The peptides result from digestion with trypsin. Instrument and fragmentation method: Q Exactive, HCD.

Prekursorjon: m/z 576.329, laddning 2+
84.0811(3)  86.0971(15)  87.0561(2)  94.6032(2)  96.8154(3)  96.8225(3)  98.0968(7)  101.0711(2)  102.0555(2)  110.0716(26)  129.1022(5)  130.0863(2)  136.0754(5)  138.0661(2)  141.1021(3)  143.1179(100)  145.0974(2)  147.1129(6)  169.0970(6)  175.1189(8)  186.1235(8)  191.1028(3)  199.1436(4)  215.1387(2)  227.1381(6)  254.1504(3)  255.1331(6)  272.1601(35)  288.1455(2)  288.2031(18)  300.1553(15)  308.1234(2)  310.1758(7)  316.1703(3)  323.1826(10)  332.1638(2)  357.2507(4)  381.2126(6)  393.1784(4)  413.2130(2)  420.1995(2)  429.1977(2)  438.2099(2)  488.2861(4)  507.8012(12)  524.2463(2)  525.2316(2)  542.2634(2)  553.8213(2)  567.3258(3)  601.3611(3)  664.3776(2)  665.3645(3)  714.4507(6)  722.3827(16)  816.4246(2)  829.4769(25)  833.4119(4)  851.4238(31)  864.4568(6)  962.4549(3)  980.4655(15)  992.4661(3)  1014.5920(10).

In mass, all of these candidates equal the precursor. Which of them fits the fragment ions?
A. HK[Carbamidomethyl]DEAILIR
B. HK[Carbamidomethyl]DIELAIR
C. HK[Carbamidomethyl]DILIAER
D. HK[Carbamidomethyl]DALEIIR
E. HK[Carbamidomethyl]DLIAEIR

E (HK[Carbamidomethyl]DLIAEIR). The b and y ions that match come to 9 for A, 10 for B, 10 for C, 9 for D and 12 for E.

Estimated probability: 0.90
Matched peaks: imm(H) (110.0716), y7 (829.4769), y2 (288.2031), imm(L/I) (86.0971), y8^2 (507.8012), y8 (1014.5920), b2 (323.1826), y1 (175.1189), y6 (714.4507), b7 (864.4568), y4 (488.2861), y5 (601.3611), p-H2O^2 (567.3258), b5 (664.3776), b3 (438.2099), imm(E) (102.0555), b3-H2O (420.1995)